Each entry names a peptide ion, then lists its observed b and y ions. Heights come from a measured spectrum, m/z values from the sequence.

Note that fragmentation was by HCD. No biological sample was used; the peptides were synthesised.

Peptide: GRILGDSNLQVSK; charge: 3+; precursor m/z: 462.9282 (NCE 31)
147.113 420 y1
214.130 220 b2
234.145 879 y2
249.163 30 b5 2+
287.682 70 y5 2+
306.677 50 b6 2+
327.214 380 b3
333.213 679 y3
344.703 20 y6 2+
350.193 40 b7 2+
388.219 30 y7 2+
407.214 40 b8 2+
440.298 639 b4
461.272 559 y4
463.756 170 b9 2+
497.319 430 b5
574.356 519 y5
612.346 999 b6
665.378 20 y12 2+
688.399 220 y6
699.378 340 b7
775.431 90 y7
813.421 629 b8
890.458 20 y8
926.505 70 b9
947.479 20 y9
1054.564 40 b10

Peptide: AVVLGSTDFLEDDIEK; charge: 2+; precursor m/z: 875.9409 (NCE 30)
147.113 110 y1
171.113 699 b2
270.181 999 b3
276.155 130 y2
383.265 90 b4
389.239 80 y3
440.287 30 b5
504.266 80 y4
619.293 140 y5
741.354 100 y13 2+
748.336 220 y6
861.420 240 y7
1008.488 220 y8
1123.515 200 y9
1224.563 190 y10
1311.595 220 y11
1368.617 769 y12
1481.701 230 y13
1580.769 40 y14

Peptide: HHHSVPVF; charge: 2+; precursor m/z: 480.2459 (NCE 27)
166.086 190 y1
250.112 40 b4 2+
265.155 90 y2
275.125 290 b2
299.646 350 b5 2+
348.172 999 b6 2+
362.207 689 y3
397.706 390 b7 2+
412.184 100 b3
499.216 100 b4
598.284 989 b5
794.406 150 b7

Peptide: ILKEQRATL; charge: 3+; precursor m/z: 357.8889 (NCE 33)
132.102 70 y1
227.175 20 b2
233.150 40 y2
423.246 300 y7 2+
460.288 50 y4
470.782 20 b8 2+
479.788 80 y8 2+
588.346 340 y5
717.389 999 y6
845.484 190 y7

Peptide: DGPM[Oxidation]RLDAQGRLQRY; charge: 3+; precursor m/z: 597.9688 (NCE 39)
173.056 57 b2
182.081 114 y1
270.108 43 b3
338.182 71 y2
343.668 14 b6 2+
396.727 43 y6 2+
460.757 29 y7 2+
466.241 114 y3
496.275 999 y8 2+
553.789 143 y9 2+
579.325 171 y4
610.331 185 y10 2+
686.329 29 b6
688.381 43 y11 2+
801.356 29 b7

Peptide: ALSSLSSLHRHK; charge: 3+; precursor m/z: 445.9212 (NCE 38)
147.113 180 y1
185.128 470 b2
272.160 30 b3
284.172 220 y2
289.169 100 y4 2+
345.712 50 y5 2+
389.228 100 y6 2+
432.744 340 y7 2+
440.273 340 y3
489.286 200 y8 2+
532.802 190 y9 2+
559.309 100 b6
576.318 420 y10 2+
577.332 759 y4
632.860 30 y11 2+
690.416 290 y5
777.448 519 y6
864.480 999 y7
977.564 180 y8
1064.596 30 y9

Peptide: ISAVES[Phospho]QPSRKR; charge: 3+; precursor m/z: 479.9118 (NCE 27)
175.119 50 y1
201.123 210 b2
272.160 20 b3
322.204 20 y5 2+
386.233 40 y6 2+
469.732 40 y7 2+
534.253 50 y8 2+
583.788 140 y9 2+
619.306 619 y10 2+
643.400 30 y5
662.822 999 y11 2+

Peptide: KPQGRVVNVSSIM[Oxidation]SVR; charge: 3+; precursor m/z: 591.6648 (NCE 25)
175.119 95 y1
226.155 48 b2
440.262 95 b8 2+
489.796 143 b9 2+
533.312 95 b10 2+
708.371 95 y6
710.390 95 y13 2+
774.420 238 y14 2+
795.403 143 y7
822.946 999 y15 2+

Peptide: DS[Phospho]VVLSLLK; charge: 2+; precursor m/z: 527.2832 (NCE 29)
147.113 120 y1
260.197 80 y2
283.033 60 b2
336.736 40 y6 2+
373.281 40 y3
382.101 20 b3
460.313 250 y4
481.169 30 b4
573.397 679 y5
672.465 999 y6
771.534 90 y7

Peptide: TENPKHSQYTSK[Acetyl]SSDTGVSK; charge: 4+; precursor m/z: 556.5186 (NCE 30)
147.113 180 y1
231.098 400 b2
234.145 390 y2
246.145 30 y5 2+
333.213 40 y3
345.140 120 b3
390.235 310 y4
390.690 80 y8 2+
461.723 40 b8 2+
475.743 80 y9 2+
491.282 629 y5
510.911 120 b13 3+
543.254 220 b9 2+
593.778 480 b10 2+
606.309 669 y6
611.947 30 b16 3+
637.294 949 b11 2+
651.315 30 y12 2+
693.341 809 y7
707.347 30 b6
722.347 290 b12 2+
765.863 80 b13 2+
780.373 999 y8
922.438 50 b8
1085.501 30 b9
1273.581 40 b11

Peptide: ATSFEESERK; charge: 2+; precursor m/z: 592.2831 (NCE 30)
147.113 230 y1
173.092 380 b2
303.214 190 y2
389.190 210 y6 2+
462.725 320 y7 2+
506.241 999 y8 2+
519.289 350 y4
556.765 599 y9 2+
648.331 579 y5
777.374 949 y6
924.442 480 y7
1011.474 989 y8
1037.453 80 b9